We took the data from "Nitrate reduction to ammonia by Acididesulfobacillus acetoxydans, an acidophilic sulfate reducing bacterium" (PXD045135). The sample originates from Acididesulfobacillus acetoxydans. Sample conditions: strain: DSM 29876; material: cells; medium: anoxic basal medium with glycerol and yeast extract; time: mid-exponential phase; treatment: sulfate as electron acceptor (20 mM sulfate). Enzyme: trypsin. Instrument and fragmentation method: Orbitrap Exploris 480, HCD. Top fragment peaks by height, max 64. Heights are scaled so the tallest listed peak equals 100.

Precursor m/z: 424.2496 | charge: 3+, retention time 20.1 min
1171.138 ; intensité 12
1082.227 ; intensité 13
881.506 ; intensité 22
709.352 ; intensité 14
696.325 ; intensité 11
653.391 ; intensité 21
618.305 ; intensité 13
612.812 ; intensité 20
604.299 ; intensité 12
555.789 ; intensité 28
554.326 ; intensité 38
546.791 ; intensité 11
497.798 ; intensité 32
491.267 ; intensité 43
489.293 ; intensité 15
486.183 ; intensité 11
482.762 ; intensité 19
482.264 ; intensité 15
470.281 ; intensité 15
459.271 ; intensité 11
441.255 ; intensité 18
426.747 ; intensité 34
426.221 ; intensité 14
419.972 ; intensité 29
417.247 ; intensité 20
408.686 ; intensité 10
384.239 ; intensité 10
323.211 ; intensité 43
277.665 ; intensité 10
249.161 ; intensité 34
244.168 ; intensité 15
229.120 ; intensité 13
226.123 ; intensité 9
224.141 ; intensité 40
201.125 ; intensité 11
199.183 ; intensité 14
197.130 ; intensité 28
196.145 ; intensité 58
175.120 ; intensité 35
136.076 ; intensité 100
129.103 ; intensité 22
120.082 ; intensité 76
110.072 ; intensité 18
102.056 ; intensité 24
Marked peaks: 136.076 -> immonium Y, 554.326 -> y4+, 249.161 -> a2+, 497.798 -> y8++, 129.103 -> y1-H2O+, 881.506 -> y7+, 653.391 -> y5+, 110.072 -> immonium H, 441.255 -> y7++, 277.665 -> y4++
Proposed peptide: YLIDLVHNRK, strong
PTMs: none
Molecular formula: C58H95N17O15
Calculated mass: 1269.7194 Da
Error: +6.0 ppm
Intensity explained: 30%
Bond coverage: 4 of 9
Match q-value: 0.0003
Protein's organism: Acididesulfobacillus acetoxydans
Precursor neutral mass: 1269.727 Da
Stretches of unproven order: Y1-L2, D4-L5, H7-K10